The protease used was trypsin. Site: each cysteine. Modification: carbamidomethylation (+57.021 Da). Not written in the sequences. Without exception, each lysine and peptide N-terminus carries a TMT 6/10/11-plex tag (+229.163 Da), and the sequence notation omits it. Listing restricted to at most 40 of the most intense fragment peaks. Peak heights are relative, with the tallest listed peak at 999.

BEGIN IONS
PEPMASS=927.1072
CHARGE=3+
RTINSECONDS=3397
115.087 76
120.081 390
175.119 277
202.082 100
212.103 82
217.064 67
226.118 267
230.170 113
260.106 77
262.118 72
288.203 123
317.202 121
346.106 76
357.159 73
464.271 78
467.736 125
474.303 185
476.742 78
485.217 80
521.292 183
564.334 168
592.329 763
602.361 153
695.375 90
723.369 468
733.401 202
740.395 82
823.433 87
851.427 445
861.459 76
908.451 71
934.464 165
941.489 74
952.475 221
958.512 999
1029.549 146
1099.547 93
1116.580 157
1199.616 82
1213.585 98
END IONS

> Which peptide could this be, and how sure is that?
SFGAMQTFNSSEM(ox)SAPQMQSVLR
Confidence: 0.99

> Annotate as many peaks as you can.
175.119 = y1, 288.203 = y2, 474.303 = y4, 602.361 = y5, 733.401 = y6, 861.459 = y7, 958.512 = y8, 1029.549 = y9, 1116.580 = y10, 317.202 = b1, 464.271 = b2, 521.292 = b3, 592.329 = b4, 723.369 = b5, 851.427 = b6, 952.475 = b7, 1099.547 = b8, 1213.585 = b9, 941.489 = y8-NH3, 1199.616 = y11-CH4SO, 934.464 = b7-H2O, 564.334 = a4, 695.375 = a5, 823.433 = a6, 202.082 = NS internal, 226.118 = PQ internal, 260.106 = MQ internal, 262.118 = FN internal, 357.159 = PQM internal, 485.217 = PQMQ internal, 120.081 = imm. F, 230.170 = intact tag

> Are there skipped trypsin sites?
No site was missed.

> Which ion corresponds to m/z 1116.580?
The ion observed at m/z 1116.580 is y10. It represents the last 10 residues (SAPQMQSVLR), charge 1+.

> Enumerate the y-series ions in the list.
y1, y2, y4, y5, y6, y7, y8, y9 and y10.

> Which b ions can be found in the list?
b1, b2, b3, b4, b5, b6, b7, b8 and b9.